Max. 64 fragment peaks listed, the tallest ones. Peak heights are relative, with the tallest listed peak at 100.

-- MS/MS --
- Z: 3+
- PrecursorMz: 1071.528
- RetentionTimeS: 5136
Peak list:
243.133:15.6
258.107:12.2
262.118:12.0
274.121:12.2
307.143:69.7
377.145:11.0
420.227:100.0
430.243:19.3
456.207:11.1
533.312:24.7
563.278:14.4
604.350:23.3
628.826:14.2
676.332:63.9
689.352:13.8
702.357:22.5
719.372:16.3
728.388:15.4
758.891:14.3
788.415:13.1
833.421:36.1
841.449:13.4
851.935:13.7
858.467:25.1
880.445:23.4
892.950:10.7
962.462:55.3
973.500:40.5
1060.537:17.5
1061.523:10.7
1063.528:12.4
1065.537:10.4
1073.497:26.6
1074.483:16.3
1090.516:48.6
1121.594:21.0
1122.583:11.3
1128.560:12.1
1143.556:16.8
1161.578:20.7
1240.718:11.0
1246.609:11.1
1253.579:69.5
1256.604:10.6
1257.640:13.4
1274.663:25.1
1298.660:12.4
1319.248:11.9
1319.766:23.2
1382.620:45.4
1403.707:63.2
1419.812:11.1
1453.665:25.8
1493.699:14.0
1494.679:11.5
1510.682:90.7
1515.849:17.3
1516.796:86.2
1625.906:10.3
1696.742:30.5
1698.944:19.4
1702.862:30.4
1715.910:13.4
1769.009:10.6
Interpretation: KFDLGDPSISTLELWGAEYQENDAILC(cam)K 90%
Modified residues: carbamidomethylation on C27 | Chemical formula: C143H218N34O48S | Monoisotopic mass: 3211.5383 Da | Matched intensity: 73% | Bonds covered: 19 of 27 | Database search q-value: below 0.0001 | Species: Nasonia vitripennis
Peak labels:
243.133  int. LE
258.107  int. QE
274.121  int. LC(cam)
307.143  y2
420.227  y3
533.312  y4
604.350  y5
628.826  b12-H2O++
676.332  b6
702.357  b13++
719.372  y6
758.891  b14++
833.421  y7
851.935  b15++
880.445  b16++
962.462  y8
973.500  b9
1060.537  b10
1073.497  y9-NH3
1090.516  y9
1143.556  b11-H2O
1161.578  b11
1253.579  y10
1257.640  b12-NH3
1274.663  b12
1382.620  y11
1403.707  b13
1453.665  y12
1510.682  y13
1516.796  b14
1696.742  y14
1702.862  b15

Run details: The biological material was derived from Nasonia vitripennis. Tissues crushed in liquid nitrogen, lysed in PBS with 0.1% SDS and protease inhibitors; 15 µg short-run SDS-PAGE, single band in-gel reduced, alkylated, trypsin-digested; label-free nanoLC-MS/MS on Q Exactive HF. The peptides result from digestion with trypsin. The experiment used Q Exactive HF as its mass spectrometer.